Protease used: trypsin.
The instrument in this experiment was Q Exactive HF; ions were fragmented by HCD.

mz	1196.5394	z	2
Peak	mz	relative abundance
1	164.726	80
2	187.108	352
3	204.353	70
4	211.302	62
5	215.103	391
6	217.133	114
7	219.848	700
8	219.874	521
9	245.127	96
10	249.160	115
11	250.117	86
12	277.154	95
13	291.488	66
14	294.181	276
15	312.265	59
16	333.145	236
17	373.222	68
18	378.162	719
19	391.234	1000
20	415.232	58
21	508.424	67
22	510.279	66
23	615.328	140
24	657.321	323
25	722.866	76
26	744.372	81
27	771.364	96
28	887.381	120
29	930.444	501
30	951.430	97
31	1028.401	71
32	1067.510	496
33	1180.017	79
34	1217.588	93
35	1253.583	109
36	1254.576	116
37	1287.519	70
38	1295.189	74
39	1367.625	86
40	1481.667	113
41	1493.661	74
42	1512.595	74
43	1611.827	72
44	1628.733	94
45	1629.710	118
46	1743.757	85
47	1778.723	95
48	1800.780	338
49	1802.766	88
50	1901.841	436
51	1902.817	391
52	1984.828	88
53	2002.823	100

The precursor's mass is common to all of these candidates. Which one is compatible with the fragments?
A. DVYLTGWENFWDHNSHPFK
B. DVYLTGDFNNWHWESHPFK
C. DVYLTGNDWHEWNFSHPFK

Answer B: DVYLTGDFNNWHWESHPFK.

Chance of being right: 0.99
Fragment ions: 187.108 -> a2 | 215.103 -> b2 | 217.133 -> int. PF-CO | 245.127 -> int. PF | 277.154 -> y2-NH3 | 294.181 -> y2 | 373.222 -> y3-H2O | 378.162 -> b3 | 391.234 -> y3 | 510.279 -> y4-H2O | 615.328 -> y5 | 744.372 -> y6 | 930.444 -> y7 | 951.430 -> y15^2+ | 1067.510 -> y8 | 1253.583 -> y9 | 1254.576 -> y9 iso1 | 1367.625 -> y10 | 1481.667 -> y11 | 1628.733 -> y12 | 1743.757 -> y13 | 1800.780 -> y14 | 1901.841 -> y15 | 1984.828 -> b16-NH3